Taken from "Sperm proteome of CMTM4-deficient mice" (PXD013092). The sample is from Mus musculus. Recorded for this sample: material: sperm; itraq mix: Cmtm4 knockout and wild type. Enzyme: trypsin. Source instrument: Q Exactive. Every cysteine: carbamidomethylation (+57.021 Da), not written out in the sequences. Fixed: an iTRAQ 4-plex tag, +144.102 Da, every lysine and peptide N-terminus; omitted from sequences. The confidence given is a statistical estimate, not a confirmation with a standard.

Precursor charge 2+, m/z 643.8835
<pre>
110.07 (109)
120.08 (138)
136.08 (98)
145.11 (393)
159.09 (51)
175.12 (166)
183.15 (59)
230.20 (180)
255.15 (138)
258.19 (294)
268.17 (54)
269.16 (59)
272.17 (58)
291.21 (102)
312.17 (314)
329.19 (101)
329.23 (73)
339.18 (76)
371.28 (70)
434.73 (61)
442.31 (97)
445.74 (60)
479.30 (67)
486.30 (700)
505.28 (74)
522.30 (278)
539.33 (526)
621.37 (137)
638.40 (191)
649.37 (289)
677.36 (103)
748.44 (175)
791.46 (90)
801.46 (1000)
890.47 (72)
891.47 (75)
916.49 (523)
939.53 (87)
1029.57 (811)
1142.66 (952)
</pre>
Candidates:
#1 LLDYVPIGPR: confident
Modified residues: only the fixed ones | Calculated mass: 1285.7516 Da | Mass error: +0.7 ppm | Bonds covered: 8 of 9 | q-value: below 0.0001 | Stretches of unproven order: P6-I7
Peak labels:
y7+: 801.46
y9+: 1029.57
b3+: 486.30
y5+: 539.33
y8+: 916.49
cleaved tag: 145.11
y3-NH3+: 312.17
b1+: 258.19
b4+: 649.37
y5-NH3+: 522.30
y6+: 638.40
a1+: 230.20
b5+: 748.44
y1+: 175.12
y2-NH3+: 255.15
y6-NH3+: 621.37
y3+: 329.19
immonium Y: 136.08
b2+: 371.28
y2+: 272.17
internal PIG: 268.17